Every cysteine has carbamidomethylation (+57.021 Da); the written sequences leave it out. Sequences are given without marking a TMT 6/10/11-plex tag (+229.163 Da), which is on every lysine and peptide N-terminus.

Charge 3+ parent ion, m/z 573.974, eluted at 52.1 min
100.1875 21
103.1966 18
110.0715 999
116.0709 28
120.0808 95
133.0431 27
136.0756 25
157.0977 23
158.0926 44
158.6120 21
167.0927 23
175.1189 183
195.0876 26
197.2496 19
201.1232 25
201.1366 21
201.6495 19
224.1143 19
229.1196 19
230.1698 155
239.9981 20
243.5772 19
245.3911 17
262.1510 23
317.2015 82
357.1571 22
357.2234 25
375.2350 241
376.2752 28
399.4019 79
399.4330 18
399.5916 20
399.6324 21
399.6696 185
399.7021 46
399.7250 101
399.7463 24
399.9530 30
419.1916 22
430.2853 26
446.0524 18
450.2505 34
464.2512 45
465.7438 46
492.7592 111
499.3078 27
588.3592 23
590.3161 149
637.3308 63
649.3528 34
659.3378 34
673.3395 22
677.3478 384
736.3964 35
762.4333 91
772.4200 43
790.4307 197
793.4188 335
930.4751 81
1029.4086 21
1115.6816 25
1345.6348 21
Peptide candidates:
- SLCSLHGVFDLSR (prob. 0.99)
Theoretical neutral mass: 1718.8977 Da | Intensity explained: 79% | Cleavages seen: 11 of 12 | Neutral mass: 1718.900 Da | Residues the ladder does not order: F9-D10
Fragment annotation:
  110.0715 imm(H)
  120.0808 imm(F)
  133.0431 imm(C(cam))
  157.0977 internal GV
  158.0926 y1-17
  167.0927 internal HG-28
  175.1189 y1
  195.0876 internal HG
  201.1232 internal SL
  229.1196 internal DL
  230.1698 cleaved tag
  262.1510 y2
  317.2015 b1
  357.2234 y3-18
  375.2350 y3
  419.1916 internal GVFD
  430.2853 b2
  464.2512 b6^2
  465.7438 y8^2
  492.7592 b7^2
  590.3161 b3
  637.3308 y5
  649.3528 a4
  659.3378 b4-18
  673.3395 b10^2
  677.3478 b4
  736.3964 y6
  762.4333 a5
  772.4200 b5-18
  790.4307 b5
  793.4188 y7
  930.4751 y8

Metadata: In terms of species, the sample is from Rattus norvegicus. Digestion protease: trypsin. Run on Q Exactive, fragmented with HCD.